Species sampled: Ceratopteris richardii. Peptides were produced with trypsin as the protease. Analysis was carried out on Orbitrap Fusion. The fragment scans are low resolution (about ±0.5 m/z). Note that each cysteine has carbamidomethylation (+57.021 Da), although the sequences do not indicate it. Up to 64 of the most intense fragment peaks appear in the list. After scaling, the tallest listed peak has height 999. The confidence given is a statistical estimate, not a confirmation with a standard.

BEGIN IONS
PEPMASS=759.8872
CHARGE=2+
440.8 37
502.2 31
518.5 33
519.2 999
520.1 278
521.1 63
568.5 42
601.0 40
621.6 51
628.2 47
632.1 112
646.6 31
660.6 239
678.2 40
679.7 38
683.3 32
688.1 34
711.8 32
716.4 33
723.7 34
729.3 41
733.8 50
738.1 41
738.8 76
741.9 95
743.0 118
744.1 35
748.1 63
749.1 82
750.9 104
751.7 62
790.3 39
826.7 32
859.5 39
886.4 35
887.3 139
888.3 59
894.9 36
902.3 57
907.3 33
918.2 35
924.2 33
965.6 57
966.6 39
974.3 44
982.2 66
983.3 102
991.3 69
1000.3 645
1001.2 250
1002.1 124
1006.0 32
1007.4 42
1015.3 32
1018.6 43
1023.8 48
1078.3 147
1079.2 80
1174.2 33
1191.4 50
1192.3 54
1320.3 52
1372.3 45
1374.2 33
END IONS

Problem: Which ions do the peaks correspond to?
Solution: y4 519.2, y5 632.1, y8 991.3, y9 1078.3, y10 1191.4, y11(2+) 660.6, b8 887.3, b9 1000.3, y4-NH3 502.2, y8-NH3 974.3, parent-H2O(2+) 750.9, y4 iso1 520.1, b8 iso1 888.3, b9 iso1 1001.2, y9 iso1 1079.2

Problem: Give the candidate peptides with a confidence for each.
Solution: VVELSDDEIPFQK
Match confidence: very strong, 99%

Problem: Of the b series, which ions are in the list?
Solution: b8 and b9.

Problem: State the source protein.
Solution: Protein translocase subunit SecA (KP509_02G067600, A0A8T2V6N6), residues 610 to 622.

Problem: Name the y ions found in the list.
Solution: y4, y5, y8, y9, y10 and y11.